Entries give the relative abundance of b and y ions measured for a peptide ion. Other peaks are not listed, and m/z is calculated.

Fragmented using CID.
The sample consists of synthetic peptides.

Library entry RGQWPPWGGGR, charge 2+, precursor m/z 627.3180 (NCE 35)
175.119 [2] (y1)
214.130 [5] (b2)
232.140 [3] (y2)
289.162 [4] (y3)
313.164 [4] (b5 2+)
315.161 [68] (y6 2+)
342.188 [20] (b3)
346.183 [9] (y4)
363.688 [13] (y7 2+)
483.241 [28] (b8 2+)
528.268 [100] (b4)
532.263 [7] (y5)
540.262 [18] (b10 2+)
549.267 [15] (y10 2+)
625.320 [1] (b5)
629.315 [1] (y6)
722.373 [9] (b6)
726.368 [81] (y7)
908.453 [31] (b7)
912.448 [20] (y8)
965.474 [22] (b8)
1022.495 [13] (b9)
1040.506 [7] (y9)
1079.517 [36] (b10)
1097.528 [58] (y10)

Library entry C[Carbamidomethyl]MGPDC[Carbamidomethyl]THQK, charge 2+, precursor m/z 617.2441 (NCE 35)
275.171 [43] (y2)
292.078 [1] (b2)
337.158 [2] (y5 2+)
412.230 [25] (y3)
443.198 [18] (y7 2+)
446.153 [1] (b4)
513.278 [55] (y4)
537.229 [44] (y9 2+)
544.191 [12] (b9 2+)
561.180 [18] (b5)
673.309 [54] (y5)
721.210 [12] (b6)
788.336 [4] (y6)
822.258 [11] (b7)
885.388 [19] (y7)
942.410 [68] (y8)
959.317 [92] (b8)
1087.375 [100] (b9)

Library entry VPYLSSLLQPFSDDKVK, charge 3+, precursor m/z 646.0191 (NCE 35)
197.128 [2] (b2)
245.155 [2] (y4 2+)
246.181 [1] (y2)
346.185 [1] (y6 2+)
360.192 [2] (b3)
374.276 [8] (y3)
419.719 [1] (y7 2+)
468.245 [78] (y8 2+)
473.276 [4] (b4)
489.303 [3] (y4)
532.275 [4] (y9 2+)
560.308 [3] (b5)
588.817 [7] (y10 2+)
604.330 [4] (y5)
688.875 [9] (y12 2+)
691.362 [19] (y6)
732.391 [52] (y13 2+)
760.424 [43] (b7)
788.933 [18] (y14 2+)
838.430 [9] (y7)
870.464 [84] (y15 2+)
873.508 [19] (b8)
895.472 [6] (b16 2+)
918.991 [32] (y16 2+)
935.483 [100] (y8)
1001.567 [28] (b9)
1063.542 [2] (y9)
1098.619 [1] (b10)
1176.626 [1] (y10)
1245.688 [1] (b11)
1376.742 [1] (y12)
1447.747 [1] (b13)
1562.774 [1] (b14)
1690.869 [1] (b15)

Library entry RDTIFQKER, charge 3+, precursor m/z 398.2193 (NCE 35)
136.571 [1] (b2 2+)
175.119 [15] (y1)
187.095 [2] (b3 2+)
216.632 [4] (y3 2+)
243.637 [1] (b4 2+)
272.135 [45] (b2)
280.661 [3] (y4 2+)
304.162 [27] (y2)
354.195 [51] (y5 2+)
373.183 [29] (b3)
381.201 [2] (b6 2+)
432.257 [71] (y3)
445.248 [1] (b7 2+)
461.261 [23] (y7 2+)
486.267 [100] (b4)
509.769 [7] (b8 2+)
518.775 [6] (y8 2+)
560.315 [45] (y4)
633.336 [31] (b5)
707.383 [17] (y5)
761.394 [11] (b6)
820.468 [1] (y6)
889.489 [1] (b7)
921.515 [1] (y7)
1036.542 [1] (y8)